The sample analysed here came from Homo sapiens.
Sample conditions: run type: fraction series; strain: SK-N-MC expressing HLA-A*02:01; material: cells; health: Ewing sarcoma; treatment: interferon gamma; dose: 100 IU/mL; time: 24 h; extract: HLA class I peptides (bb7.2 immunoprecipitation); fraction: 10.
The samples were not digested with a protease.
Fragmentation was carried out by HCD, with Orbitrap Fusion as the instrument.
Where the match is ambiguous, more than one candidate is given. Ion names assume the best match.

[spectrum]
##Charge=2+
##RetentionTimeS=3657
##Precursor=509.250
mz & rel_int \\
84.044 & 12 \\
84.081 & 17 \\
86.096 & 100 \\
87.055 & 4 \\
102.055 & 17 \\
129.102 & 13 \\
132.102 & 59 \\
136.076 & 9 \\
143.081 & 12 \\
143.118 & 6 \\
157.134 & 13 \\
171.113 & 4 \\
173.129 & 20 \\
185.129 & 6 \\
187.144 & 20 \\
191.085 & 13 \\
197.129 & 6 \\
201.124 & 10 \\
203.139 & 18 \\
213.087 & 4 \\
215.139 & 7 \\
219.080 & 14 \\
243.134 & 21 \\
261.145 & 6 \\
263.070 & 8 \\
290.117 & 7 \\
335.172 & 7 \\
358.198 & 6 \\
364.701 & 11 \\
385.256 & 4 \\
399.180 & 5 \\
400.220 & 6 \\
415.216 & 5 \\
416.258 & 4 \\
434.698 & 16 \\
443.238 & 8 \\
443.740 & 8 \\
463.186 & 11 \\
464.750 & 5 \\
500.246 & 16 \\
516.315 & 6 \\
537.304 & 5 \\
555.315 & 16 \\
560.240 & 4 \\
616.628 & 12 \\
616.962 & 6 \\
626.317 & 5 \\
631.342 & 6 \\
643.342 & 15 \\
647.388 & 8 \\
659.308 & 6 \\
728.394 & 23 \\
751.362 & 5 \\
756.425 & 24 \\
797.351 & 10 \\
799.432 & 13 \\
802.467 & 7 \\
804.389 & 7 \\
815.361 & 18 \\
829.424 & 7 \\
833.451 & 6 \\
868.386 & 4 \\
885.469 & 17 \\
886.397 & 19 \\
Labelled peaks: 86.096 is imm(L/I), 132.102 is y1, 173.129 is a2, 185.129 is y2-H2O, 201.124 is b2, 203.139 is y2, 463.186 is b4, 500.246 is precursor-H2O++, 537.304 is y6-H2O, 555.315 is y6, 560.240 is b5, 751.362 is b8-CH4SO, 797.351 is b8-H2O, 815.361 is b8, 868.386 is b9-H2O, 886.397 is b9
Proposed peptide: SLM[Oxidation]DPPGTAL
Estimated confidence: very high, 99%
Runners-up: -
Mods: oxidation on M3 | Explained intensity: 41% | Source protein: Mediator of RNA polymerase II transcription subunit 24 (MED24, O75448) | Species: Homo sapiens | Residues the ladder does not order: S1-L2, M3-D4, P6-T8